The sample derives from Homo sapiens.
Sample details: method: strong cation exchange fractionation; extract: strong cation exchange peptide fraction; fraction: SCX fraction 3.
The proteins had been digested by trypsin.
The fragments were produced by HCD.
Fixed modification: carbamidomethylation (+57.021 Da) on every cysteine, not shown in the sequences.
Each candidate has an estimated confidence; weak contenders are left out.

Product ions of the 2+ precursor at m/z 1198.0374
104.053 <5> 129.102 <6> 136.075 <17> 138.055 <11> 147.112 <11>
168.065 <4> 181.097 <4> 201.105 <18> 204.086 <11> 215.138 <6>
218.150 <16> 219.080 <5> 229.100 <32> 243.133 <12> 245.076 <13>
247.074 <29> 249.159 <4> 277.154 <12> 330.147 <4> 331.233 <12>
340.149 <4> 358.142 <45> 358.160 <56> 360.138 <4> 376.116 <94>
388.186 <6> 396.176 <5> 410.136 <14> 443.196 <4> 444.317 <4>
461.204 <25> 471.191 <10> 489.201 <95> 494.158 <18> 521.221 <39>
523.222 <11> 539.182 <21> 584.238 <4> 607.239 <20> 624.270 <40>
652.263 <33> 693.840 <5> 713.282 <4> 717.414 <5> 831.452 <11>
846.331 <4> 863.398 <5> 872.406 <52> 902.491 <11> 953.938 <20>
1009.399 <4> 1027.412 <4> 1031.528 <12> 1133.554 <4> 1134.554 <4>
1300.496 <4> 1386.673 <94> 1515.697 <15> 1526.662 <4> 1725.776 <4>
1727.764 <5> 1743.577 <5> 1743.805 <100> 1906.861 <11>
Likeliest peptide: MDELYPMEPEEEANGSEILAK
Conf.: secure
Other possibilities: none in contention
Calculated mass: 2394.0607 Da
Precursor error: -0.2 ppm
Cleavages seen: 13 of 20
Ion assignments:
y1 147.112
y2 218.150
y3 331.233
y4 444.317
y7 717.414
y8 831.452
y9 902.491
y10 1031.528
y13 1386.673
y13++ 693.840
y16 1743.805
y16++ 872.406
y17 1906.861
y17++ 953.938
b2 247.074
b3 376.116
b4 489.201
b5 652.263
b8 1009.399
y1-H2O 129.102
y16-H2O++ 863.398
b4-H2O 471.191
a2 219.080
a4 461.204
a5 624.270
PM-CO internal 201.105
EL-CO internal 215.138
PM internal 229.100
EL internal 243.133
DE internal 245.076
LY-CO internal 249.159
LY internal 277.154
DEL-H2O internal 340.149
PME internal 358.142
DEL internal 358.160
DELY internal 521.221
PMEPE internal 584.238
PMEPEE internal 713.282
immonium M 104.053
immonium Y 136.075